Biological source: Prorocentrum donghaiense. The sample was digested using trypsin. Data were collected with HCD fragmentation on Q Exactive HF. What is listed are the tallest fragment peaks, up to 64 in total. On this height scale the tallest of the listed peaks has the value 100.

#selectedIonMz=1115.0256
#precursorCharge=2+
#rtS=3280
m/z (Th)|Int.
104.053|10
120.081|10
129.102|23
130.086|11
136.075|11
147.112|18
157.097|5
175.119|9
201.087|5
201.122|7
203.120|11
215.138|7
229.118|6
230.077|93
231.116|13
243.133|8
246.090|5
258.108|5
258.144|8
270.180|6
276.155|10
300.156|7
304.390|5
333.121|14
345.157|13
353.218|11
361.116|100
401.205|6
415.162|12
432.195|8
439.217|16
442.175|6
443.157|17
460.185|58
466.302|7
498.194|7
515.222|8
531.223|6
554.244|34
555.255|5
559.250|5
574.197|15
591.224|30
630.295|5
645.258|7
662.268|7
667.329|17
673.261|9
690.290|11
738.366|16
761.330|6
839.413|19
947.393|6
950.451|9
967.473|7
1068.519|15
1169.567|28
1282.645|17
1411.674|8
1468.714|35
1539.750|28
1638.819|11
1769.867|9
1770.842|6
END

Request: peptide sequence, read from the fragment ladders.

Taking the precursor at m/z 1115.0256 with its charge of 2+, we get a neutral mass of 2228.037 Da.

y-ion ladder, read starting at the C-terminus, from H2O plus a proton (19.018):
y1 147.112: +128.094 = K
y2 276.155: +129.043 = E
y3 439.217: +163.062 = Y
y4 554.244: +115.027 = D
y5 667.329: +113.085 = L/I
y6 738.366: +71.037 = A
y7 839.413: +101.047 = T
y8 967.473: +128.060 = Q
y9 1068.519: +101.046 = T
y10 1169.567: +101.048 = T
y11 1282.645: +113.078 = L/I
y? 1468.714: +186.069 = maybe W, or A + D, or E + G; order not shown
y? 1539.750: +71.036 = A
y? 1638.819: +99.069 = V
y? 1769.867: +131.048 = M
What remains between the final y ion and the whole peptide (MH+)? 459.18 = a gap that this step does not resolve

b series | from N-terminus | start H+ (1.007):
b2 230.077: +229.070 = maybe D + N; order not shown
b3 361.116: +131.039 = M
b4 460.185: +99.069 = V
b5 591.224: +131.039 = M
b6 690.290: +99.066 = V
b7 761.330: +71.040 = A
b? 947.393: +186.063 = maybe W, or A + D, or E + G; order not shown

Reading, N- to C-terminus: <gap 229.070>MVMVA<gap 186.063>LTTQTALDYEK (unresolved stretches are given as masses). Read L as L or I.

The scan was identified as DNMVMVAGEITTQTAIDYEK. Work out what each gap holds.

The gap of 229.070 is DN, calculated 229.070.
The gap of 186.063 is GE, calculated 186.064.
Whole peptide: calculated 2228.034 Da, measured 2228.037.

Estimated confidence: very strong, 99%
Explained peaks:
147.112 → y1
276.155 → y2
439.217 → y3
554.244 → y4
667.329 → y5
738.366 → y6
839.413 → y7
967.473 → y8
1068.519 → y9
1169.567 → y10
1282.645 → y11
1468.714 → y13
1539.750 → y14
1638.819 → y15
1769.867 → y16
230.077 → b2
361.116 → b3
460.185 → b4
591.224 → b5
690.290 → b6
761.330 → b7
947.393 → b9
129.102 → y1-H2O
130.086 → y1-NH3
258.144 → y2-H2O
950.451 → y8-NH3
442.175 → b4-H2O
443.157 → b4-NH3
574.197 → b5-NH3
673.261 → b6-NH3
333.121 → a3
201.122 → internal-ID-CO
203.120 → internal-MV-CO
215.138 → internal-IT
229.118 → internal-ID
231.116 → internal-MV
243.133 → internal-EI
246.090 → internal-NM
258.108 → internal-AGE
300.156 → internal-GEI
345.157 → internal-NMV
401.205 → internal-GEIT
104.053 → imm M
136.075 → imm Y